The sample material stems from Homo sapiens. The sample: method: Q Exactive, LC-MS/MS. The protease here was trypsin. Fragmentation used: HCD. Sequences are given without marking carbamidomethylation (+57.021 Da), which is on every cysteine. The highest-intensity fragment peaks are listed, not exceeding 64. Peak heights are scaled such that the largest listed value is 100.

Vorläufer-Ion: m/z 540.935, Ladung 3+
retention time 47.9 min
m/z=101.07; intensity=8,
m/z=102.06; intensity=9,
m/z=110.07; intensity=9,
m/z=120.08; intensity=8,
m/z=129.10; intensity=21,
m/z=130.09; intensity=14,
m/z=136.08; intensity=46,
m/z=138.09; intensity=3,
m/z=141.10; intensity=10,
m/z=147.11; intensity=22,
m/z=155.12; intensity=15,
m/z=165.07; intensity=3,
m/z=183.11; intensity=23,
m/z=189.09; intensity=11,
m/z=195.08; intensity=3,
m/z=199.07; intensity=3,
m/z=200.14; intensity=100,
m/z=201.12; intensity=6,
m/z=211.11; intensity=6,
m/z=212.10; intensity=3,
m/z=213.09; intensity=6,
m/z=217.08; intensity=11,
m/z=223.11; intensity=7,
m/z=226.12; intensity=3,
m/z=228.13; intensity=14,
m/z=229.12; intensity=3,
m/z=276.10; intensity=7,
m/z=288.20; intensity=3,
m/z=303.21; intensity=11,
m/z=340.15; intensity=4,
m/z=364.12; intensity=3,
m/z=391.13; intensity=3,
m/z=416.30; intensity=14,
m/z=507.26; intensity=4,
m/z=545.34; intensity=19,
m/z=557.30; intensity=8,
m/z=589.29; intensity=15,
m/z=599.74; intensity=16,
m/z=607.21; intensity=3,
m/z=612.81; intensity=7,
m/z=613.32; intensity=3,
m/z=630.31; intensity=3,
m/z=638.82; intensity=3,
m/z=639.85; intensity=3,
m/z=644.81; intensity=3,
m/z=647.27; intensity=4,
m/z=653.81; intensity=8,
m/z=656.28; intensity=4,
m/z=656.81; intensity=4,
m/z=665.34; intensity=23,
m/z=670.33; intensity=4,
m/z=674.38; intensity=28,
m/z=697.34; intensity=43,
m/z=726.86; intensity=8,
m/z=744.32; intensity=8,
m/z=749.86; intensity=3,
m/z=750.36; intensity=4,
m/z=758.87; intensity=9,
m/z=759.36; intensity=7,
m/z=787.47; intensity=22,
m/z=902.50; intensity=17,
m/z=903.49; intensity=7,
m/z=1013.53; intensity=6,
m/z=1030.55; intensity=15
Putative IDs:
1. NLSEM[Oxidation]QDLEEIRK, 99%
PTMs: oxidation on M5
Chemical formula: C66H113N19O26S
Organism: Homo sapiens
Fragment assignments: 101.07 [immonium Q] | 102.06 [immonium E] | 129.10 [y1-H2O+] | 130.09 [y1-NH3+] | 147.11 [y1+] | 183.11 [internal LS-H2O] | 189.09 [internal SE-CO] | 199.07 [internal SE-H2O] | 200.14 [a2+] | 201.12 [internal LS] | 211.11 [b2-NH3+] | 217.08 [internal SE] | 228.13 [b2+] | 229.12 [internal DL] | 276.10 [internal M[Oxidation]Q] | 303.21 [y2+] | 364.12 [internal SEM[Oxidation]] | 391.13 [internal M[Oxidation]QD] | 416.30 [y3+] | 507.26 [y8-NH3++] | 545.34 [y4+] | 557.30 [y9-CH4SO++] | 589.29 [y9++] | 644.81 [y10-H2O++] | 653.81 [y10++] | 665.34 [y11-CH4SO++] | 674.38 [y5+] | 697.34 [y11++] | 787.47 [y6+] | 902.50 [y7+] | 1013.53 [y8-NH3+] | 1030.55 [y8+]